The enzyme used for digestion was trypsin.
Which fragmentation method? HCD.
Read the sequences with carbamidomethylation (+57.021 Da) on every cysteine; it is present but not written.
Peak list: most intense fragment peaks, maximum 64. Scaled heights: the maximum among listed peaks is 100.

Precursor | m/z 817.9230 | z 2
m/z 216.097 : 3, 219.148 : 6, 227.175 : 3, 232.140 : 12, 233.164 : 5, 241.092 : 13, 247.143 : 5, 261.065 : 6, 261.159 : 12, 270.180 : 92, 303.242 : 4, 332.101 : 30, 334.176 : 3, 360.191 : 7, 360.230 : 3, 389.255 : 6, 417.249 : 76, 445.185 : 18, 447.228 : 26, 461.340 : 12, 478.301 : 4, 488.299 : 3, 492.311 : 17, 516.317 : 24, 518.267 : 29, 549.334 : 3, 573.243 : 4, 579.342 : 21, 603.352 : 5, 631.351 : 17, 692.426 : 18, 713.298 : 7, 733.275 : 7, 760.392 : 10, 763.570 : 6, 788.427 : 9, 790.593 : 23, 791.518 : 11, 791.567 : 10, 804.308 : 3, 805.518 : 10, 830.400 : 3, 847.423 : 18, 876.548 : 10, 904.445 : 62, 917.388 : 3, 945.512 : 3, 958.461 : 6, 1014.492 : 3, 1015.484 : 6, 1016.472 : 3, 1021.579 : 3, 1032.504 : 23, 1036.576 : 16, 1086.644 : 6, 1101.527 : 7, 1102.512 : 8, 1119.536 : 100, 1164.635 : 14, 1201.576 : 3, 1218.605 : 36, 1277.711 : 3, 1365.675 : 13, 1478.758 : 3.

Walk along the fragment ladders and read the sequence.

Charge 2+ and m/z 817.9230 put the neutral mass of the precursor at 1633.831 Da.

Series: y; read from: C-terminus; start: water plus a proton (19.018):
y2 232.140: +213.122 = a gap consistent with G + R, or N + V
y4 447.228: +215.088 = a gap consistent with N + T, or Q + S
y5 518.267: +71.039 = A
y6 631.351: +113.084 = L/I
y7 760.392: +129.041 = E
y8 847.423: +87.031 = S
y9 904.445: +57.022 = G
y10 1032.504: +128.059 = Q
y11 1119.536: +87.032 = S
y12 1218.605: +99.069 = V
y13 1365.675: +147.070 = F
y14 1478.758: +113.083 = L/I
How far from the last y ion to MH+? 156.08 = a gap consistent with G + V

Start at 1.007 (a proton) and follow the b series from the N-terminus:
b2 270.180: +269.173 = a gap consistent with L/I + R
b3 417.249: +147.069 = F
b4 516.317: +99.068 = V
b5 603.352: +87.035 = S
b7 788.427: +185.075 = a gap consistent with A + N, or G + Q

These singly charged ions give only part of the sequence: <gap 156.08>LFVSQGSELA<gap 215.088><gap 213.122>. Leu and Ile weigh the same, so both are written L.

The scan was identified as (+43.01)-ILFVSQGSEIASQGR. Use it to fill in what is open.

(+43.01)-I weighs 156.090, for the gap of 156.08.
SQ weighs 215.091, for the gap of 215.088.
GR weighs 213.123, for the gap of 213.122.
Whole peptide: calculated 1633.842 Da, measured 1633.831.

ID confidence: 99%
Peak labels:
232.140 → y2
447.228 → y4
518.267 → y5
631.351 → y6
760.392 → y7
847.423 → y8
904.445 → y9
1032.504 → y10
1119.536 → y11
1218.605 → y12
1365.675 → y13
1478.758 → y14
270.180 → b2
417.249 → b3
516.317 → b4
603.352 → b5
788.427 → b7
830.400 → y8-17
1014.492 → y10-18
1015.484 → y10-17
1101.527 → y11-18
1102.512 → y11-17
1201.576 → y12-17
389.255 → a3
216.097 → internal SQ
219.148 → internal FV-28
233.164 → internal LF-28
247.143 → internal FV
261.159 → internal LF
334.176 → internal FVS
360.230 → internal LFV